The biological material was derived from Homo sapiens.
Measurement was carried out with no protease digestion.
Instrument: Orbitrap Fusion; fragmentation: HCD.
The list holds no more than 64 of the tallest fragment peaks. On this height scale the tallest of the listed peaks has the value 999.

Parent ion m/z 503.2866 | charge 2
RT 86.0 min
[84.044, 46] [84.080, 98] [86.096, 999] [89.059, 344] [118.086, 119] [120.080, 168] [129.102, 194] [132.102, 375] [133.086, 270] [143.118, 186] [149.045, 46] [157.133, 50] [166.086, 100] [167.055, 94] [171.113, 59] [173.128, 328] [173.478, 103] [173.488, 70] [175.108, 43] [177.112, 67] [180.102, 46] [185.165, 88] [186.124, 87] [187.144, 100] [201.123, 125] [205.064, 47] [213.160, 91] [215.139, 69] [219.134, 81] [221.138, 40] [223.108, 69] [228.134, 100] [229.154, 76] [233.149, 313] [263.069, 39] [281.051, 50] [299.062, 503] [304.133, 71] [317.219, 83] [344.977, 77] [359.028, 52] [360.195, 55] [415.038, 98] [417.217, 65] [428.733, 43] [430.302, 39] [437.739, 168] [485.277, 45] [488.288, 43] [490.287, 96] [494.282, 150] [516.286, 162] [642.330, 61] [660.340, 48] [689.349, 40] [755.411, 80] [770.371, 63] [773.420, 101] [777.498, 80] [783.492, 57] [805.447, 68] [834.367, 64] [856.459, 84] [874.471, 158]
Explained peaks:
mz,ion
86.096,immonium L/I
132.102,y1
185.165,a2
213.160,b2
215.139,y2-H2O
233.149,y2
304.133,int(M[Oxidation]GV)
360.195,b3
417.217,b4
488.288,a5
490.287,y5
494.282,precursor-H2O^2
516.286,b5
642.330,b7-H2O
660.340,b7
755.411,b8-H2O
773.420,b8
856.459,b9-H2O
874.471,b9
Rank 1: VLM[Oxidation]GVGSLTL [0.99]
Theoretical neutral mass: 1004.5576 Da
Mass error: +1.0 ppm
Bond coverage: 7 of 9
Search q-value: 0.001
From protein: Ubiquitin-like modifier-activating enzyme 7 (UBA7, P41226)
Protein's organism: Homo sapiens
Order taken from the database: V1-L2, G6-S7